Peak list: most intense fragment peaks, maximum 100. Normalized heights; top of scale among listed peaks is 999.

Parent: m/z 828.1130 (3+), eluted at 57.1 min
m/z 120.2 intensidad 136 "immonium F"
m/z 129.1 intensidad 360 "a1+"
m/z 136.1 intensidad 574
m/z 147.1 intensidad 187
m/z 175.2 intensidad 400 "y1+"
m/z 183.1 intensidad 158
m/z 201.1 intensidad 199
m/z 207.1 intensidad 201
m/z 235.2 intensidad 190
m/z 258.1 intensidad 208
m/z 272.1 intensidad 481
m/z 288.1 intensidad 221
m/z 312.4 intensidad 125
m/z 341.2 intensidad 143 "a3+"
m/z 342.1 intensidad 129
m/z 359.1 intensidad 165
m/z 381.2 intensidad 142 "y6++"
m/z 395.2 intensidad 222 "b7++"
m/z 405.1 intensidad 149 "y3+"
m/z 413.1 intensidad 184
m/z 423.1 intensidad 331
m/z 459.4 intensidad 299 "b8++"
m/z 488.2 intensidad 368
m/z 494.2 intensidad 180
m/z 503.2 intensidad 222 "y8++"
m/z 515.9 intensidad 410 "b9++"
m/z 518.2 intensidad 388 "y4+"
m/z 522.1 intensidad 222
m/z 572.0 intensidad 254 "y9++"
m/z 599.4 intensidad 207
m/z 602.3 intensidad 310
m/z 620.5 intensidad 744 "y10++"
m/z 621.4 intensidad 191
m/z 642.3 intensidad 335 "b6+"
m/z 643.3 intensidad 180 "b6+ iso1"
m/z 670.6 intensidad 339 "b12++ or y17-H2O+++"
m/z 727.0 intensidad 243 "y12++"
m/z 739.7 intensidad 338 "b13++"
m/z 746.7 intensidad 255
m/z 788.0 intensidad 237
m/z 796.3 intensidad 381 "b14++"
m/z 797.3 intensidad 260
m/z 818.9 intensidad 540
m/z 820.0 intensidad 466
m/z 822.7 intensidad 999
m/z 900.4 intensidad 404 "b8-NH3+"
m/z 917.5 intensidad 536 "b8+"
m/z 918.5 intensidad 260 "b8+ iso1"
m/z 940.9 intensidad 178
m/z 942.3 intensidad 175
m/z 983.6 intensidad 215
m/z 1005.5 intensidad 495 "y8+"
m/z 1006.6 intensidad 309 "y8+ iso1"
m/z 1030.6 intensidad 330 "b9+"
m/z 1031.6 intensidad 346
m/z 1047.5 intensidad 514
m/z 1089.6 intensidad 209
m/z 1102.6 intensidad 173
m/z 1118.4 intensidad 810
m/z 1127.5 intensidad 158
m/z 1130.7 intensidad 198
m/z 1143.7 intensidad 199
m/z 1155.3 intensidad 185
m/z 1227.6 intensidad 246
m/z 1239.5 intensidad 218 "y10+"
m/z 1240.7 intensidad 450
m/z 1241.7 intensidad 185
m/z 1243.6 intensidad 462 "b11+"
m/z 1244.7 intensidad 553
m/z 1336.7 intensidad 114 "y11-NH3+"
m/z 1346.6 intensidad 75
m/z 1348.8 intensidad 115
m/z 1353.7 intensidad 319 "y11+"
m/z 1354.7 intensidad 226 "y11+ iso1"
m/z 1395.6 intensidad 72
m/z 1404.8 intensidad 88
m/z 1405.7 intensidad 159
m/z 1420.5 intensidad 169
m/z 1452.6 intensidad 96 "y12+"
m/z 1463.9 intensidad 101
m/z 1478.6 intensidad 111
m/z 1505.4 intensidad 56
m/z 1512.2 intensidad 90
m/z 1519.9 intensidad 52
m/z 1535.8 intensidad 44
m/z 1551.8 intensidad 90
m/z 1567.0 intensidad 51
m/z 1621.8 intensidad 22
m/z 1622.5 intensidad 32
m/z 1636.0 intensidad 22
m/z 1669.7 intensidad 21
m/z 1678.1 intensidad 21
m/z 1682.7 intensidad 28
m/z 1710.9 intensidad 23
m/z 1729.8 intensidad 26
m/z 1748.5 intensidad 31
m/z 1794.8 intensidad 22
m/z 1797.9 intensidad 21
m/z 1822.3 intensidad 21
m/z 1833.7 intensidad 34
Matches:
  RVLSGEFQIVNPHLMKDLTER 99%
Modified residues: none; Formula: C109H180N32O32S; Precursor error: +0.4 ppm; Share of listed intensity explained: 40%; Backbone bonds with an ion: 13 of 20

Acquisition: The analysed material came from Xenopus laevis. Digest: trypsin. The fragmentation method was HCD, and the measurements were made on Orbitrap Fusion. Low-resolution MS/MS; allow 0.5 m/z on fragment masses.